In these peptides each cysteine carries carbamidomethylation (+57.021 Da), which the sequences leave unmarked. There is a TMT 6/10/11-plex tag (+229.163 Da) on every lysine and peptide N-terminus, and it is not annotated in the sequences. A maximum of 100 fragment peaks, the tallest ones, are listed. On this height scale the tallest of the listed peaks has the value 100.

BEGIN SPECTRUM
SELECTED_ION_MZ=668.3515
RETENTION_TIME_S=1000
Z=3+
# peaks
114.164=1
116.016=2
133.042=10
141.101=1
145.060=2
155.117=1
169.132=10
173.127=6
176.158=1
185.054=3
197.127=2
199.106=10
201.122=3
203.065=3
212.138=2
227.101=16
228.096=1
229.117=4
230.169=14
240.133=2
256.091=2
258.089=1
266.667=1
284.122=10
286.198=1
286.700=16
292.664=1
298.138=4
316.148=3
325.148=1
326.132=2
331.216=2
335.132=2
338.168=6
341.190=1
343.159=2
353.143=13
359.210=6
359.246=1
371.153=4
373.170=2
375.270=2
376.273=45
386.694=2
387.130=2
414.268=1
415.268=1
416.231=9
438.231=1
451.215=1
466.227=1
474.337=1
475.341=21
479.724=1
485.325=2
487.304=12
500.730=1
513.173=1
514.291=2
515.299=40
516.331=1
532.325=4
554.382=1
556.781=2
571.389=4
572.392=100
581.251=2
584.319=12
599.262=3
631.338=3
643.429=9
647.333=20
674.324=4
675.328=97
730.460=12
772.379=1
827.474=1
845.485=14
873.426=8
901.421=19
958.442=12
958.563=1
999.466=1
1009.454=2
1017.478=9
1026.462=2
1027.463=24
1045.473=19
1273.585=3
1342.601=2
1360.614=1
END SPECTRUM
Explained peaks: 376.273 = y(1); 475.341 = y(2); 572.392 = y(3); 286.700 = y(3)²⁺; 643.429 = y(4); 730.460 = y(5); 845.485 = y(6); 958.563 = y(7); 359.210 = b(1); 416.231 = b(2); 515.299 = b(3); 675.328 = b(4); 772.379 = b(5); 901.421 = b(6); 958.442 = b(7); 1045.473 = b(8); 1273.585 = b(10); 1360.614 = b(11); 359.246 = y(1)-NH3; 554.382 = y(3)-H2O; 827.474 = y(6)-H2O; 1027.463 = b(8)-H2O; 1342.601 = b(11)-H2O; 331.216 = a(1); 487.304 = a(3); 647.333 = a(4); 873.426 = a(6); 1017.478 = a(8); 145.060 = internal GS; 169.132 = internal PV-CO; 173.127 = internal SI-CO; 185.054 = internal DS-H2O; 197.127 = internal PV; 199.106 = internal PE-CO; 201.122 = internal SI; 203.065 = internal DS; 227.101 = internal PE; 229.117 = internal ID; 258.089 = internal CP; 284.122 = internal PEG; 298.138 = internal SID-H2O; 316.148 = internal SID; 371.153 = internal PEGS; 373.170 = internal GSID; 387.130 = internal CPE; 599.262 = internal PEGSID; 133.042 = Imm-C(cam); 230.169 = intact tag
Rank 1: EGVCPEGSIDSAPVK (confident, 99%)
Modifications: only the fixed ones | Molecular formula: C80[13C]8H145N19[15N]2O29S | Backbone bonds with an ion: 14 of 14 | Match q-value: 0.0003 | Residues whose order the peaks leave open: none

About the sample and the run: The peptides result from digestion with trypsin. Fragmentation | HCD.